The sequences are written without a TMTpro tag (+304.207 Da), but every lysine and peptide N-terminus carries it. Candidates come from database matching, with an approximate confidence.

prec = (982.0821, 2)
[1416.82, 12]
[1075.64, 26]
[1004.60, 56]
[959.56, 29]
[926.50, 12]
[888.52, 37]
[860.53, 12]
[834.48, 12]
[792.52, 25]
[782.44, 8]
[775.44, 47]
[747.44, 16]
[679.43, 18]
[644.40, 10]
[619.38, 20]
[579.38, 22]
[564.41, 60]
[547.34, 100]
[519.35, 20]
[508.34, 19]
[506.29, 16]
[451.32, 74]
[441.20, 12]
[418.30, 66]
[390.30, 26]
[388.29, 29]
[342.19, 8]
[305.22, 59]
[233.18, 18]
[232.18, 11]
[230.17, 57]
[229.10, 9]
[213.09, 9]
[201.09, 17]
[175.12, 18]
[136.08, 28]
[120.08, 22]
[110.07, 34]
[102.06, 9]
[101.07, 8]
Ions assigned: 102.06 E immonium, 213.09 internal PD, 229.10 internal PM, 305.22 whole tag, 342.19 internal PMI, 390.30 a1, 418.30 b1, 441.20 internal PDLD, 451.32 y1, 519.35 a2, 547.34 b2, 564.41 y2, 644.40 b3, 679.43 y3, 747.44 a4, 775.44 b4, 792.52 y4, 860.53 a5, 888.52 b5, 959.56 b6, 1004.60 y6, 1075.64 y7, 1416.82 y10
Proposed peptide: LEPMIAPDLDLK
Assignment confidence: high
Modified residues: only the fixed ones | Monoisotopic mass: 1962.1357 Da | Mass error: +7.1 ppm | Share of listed intensity explained: 68% | Source protein: SEC23-interacting protein (Sec23ip, Q6NZC7) | Protein positions: 829-840 | Organism: Mus musculus | Residues the ladder does not order: P7-D8

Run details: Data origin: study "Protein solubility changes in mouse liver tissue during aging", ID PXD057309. Species: Mus musculus. Conditions of this sample: run type: fraction series; material: liver; fraction: 48. Protease for the digest: trypsin. Which instrument and fragmentation? Orbitrap Exploris 480 and HCD.